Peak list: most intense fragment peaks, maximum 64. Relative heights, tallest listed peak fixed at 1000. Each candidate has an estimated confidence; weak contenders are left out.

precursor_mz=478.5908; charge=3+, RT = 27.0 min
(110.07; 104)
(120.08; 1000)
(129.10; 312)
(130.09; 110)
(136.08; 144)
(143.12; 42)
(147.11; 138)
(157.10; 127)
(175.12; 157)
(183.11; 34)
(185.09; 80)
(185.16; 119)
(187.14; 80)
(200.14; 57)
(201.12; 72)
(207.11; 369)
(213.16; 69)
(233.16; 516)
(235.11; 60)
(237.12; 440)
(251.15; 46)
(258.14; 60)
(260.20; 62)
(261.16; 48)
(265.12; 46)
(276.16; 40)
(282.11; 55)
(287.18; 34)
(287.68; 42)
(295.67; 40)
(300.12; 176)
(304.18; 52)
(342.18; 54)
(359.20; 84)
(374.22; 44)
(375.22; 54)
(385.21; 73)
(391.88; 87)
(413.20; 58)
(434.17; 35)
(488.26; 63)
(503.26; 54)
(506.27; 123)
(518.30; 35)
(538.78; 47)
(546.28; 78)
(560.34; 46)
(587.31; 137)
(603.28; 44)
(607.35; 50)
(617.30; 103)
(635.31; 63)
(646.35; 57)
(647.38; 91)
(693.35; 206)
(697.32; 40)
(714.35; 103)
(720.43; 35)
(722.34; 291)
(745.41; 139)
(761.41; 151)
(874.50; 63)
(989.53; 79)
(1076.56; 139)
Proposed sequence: FLPSDINSGKVEK
How sure: high, 99%
Molecular formula: C64H104N16O21
Precursor error: -3.9 ppm
Bond coverage: 10 of 12
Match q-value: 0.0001
Protein match: Isoform 3 of Tudor domain-containing protein 3 (TDRD3, Q9H7E2-3)
Neutral mass: 1432.751 Da
Residues whose order the peaks leave open: F1-L2, G9-K10
Fragment ions: imm F = 120.08, y1-H2O = 129.10, y1-NH3 = 130.09, y1 = 147.11, a2 = 233.16, y2-H2O = 258.14, b2 = 261.16, y2 = 276.16, internal PSD-H2O = 282.11, internal PSD = 300.12, y3 = 375.22, y11+++ = 391.88, internal LPSD = 413.20, y10++ = 538.78, y5 = 560.34, y11++ = 587.31, y6 = 647.38, y7 = 761.41, y8 = 874.50, y9 = 989.53, y10 = 1076.56

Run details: The sample analysed here came from Homo sapiens. The sample: strain: A549; material: cell lysate immunoprecipitate; genotype: FGFR3 overexpression; extract: anti-FLAG immunoprecipitation. Enzymatic digestion was performed using trypsin. These are HCD spectra acquired on Orbitrap Exploris 480.